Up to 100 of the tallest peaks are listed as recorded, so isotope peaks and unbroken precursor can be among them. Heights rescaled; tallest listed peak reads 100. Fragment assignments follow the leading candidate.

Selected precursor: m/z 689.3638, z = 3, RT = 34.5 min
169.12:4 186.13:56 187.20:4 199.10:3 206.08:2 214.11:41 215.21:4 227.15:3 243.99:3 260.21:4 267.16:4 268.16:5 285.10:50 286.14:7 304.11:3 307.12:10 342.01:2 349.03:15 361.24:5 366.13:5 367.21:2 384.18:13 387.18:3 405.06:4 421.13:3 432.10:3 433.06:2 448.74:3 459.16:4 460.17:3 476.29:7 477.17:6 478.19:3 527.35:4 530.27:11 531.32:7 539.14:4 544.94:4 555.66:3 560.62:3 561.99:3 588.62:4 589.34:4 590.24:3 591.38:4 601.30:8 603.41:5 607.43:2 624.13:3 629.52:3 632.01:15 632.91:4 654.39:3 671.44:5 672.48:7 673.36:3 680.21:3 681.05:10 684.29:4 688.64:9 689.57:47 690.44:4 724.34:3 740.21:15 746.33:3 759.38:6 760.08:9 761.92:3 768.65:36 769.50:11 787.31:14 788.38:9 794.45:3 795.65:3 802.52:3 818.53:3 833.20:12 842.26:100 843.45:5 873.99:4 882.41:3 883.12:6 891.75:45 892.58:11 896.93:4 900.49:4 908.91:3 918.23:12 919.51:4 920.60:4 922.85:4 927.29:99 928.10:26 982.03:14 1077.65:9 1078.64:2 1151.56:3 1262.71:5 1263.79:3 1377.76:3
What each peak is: y2 260.21; y3 361.24; y4 476.29; y5 589.34; y8 818.53; y9 919.51; y11 1077.65; y12^2 603.41; y13 1262.71; y13^2 632.01; y14 1377.76; y15^2 740.21; y16^2 768.65; y17^2 842.26; y18^2 891.75; y19^2 927.29; b2 214.11; b3 285.10; b4 384.18; y11-H2O^2 530.27; y19-H2O^2 918.23; b3-H2O 267.16; b3-NH3 268.16; b8-NH3 787.31; a2 186.13; b8-NH3 iso1 788.38; y11 iso1 1078.64; y13 iso1 1263.79
Sequence: NVAVFGTN(deam)GKGTTGTAIDTIK - secure
Modified residues: deamidation on N8
Monoisotopic mass: 2065.0691 Da
Share of listed intensity explained: 59%
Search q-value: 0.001
Organism: Ruminiclostridium cellulolyticum
Order not fixed by the main ion series: N1-V2, G11-T12, G14-A16, I20-K21

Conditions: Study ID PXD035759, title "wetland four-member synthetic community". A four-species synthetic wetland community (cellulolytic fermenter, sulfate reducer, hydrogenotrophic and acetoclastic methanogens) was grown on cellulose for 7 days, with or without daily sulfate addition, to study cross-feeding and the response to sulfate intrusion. Sample conditions: organism: Ruminiclostridium cellulolyticum + Desulfovibrio vulgaris + Methanospirillum hungatei + Methanosaeta concilii; strain: H10 + Hildenborough + JF-1 + GP6; material: cells (quad-culture cell pellet); medium: modified VM medium with 10 g/L cellulose. The digest was prepared with trypsin. Run on LTQ Orbitrap Elite, fragmented with HCD. MS2 resolution: low (0.5 m/z tolerance).